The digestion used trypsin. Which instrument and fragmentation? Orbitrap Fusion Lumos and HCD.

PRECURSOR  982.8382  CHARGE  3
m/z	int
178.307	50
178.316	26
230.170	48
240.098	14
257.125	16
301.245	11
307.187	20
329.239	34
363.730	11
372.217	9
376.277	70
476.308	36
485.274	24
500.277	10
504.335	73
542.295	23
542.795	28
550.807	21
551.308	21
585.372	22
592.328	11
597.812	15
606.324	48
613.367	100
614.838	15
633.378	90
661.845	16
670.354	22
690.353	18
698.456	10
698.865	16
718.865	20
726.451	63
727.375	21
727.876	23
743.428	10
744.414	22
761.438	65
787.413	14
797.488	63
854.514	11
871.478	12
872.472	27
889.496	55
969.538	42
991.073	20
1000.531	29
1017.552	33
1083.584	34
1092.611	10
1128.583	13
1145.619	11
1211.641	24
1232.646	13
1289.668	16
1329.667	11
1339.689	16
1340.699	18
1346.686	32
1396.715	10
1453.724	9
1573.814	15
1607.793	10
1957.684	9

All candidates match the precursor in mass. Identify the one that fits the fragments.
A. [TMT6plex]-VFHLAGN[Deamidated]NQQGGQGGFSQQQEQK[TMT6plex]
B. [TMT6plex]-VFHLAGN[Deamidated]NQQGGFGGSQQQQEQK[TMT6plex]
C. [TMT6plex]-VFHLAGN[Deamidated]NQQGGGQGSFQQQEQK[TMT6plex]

Answer: B
Ion types: b and y; matched: 27 for A, 30 for B and 28 for C.

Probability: 0.99
Ions assigned: {"intact tag": 230.170, "internal QQ": 257.125, "a1": 301.245, "b3++": 307.187, "b1": 329.239, "b4++": 363.730, "y4-H2O++": 372.217, "y1": 376.277, "b2": 476.308, "b7++": 485.274, "y6-H2O++": 500.277, "y2": 504.335, "b8++": 542.295, "b8++ iso1": 542.795, "a3": 585.372, "b9-NH3++": 597.812, "b9++": 606.324, "b3": 613.367, "y3": 633.378, "b10-NH3++": 661.845, "b10++": 670.354, "b11-NH3++": 690.353, "a4": 698.456, "b11++": 698.865, "b12-NH3++": 718.865, "b4": 726.451, "b12++": 727.375, "b12++ iso1": 727.876, "y4-H2O": 743.428, "y4-NH3": 744.414, "y4": 761.438, "b5": 797.488, "b6": 854.514, "y5-H2O": 871.478, "y5-NH3": 872.472, "y5": 889.496, "b7": 969.538, "y6-NH3": 1000.531, "y6": 1017.552, "b8": 1083.584, "y7-NH3": 1128.583, "y7": 1145.619, "b9": 1211.641, "y8": 1232.646, "y9": 1289.668, "y10-NH3": 1329.667, "b10": 1339.689, "b10 iso1": 1340.699, "y10": 1346.686, "b11": 1396.715, "y13": 1607.793}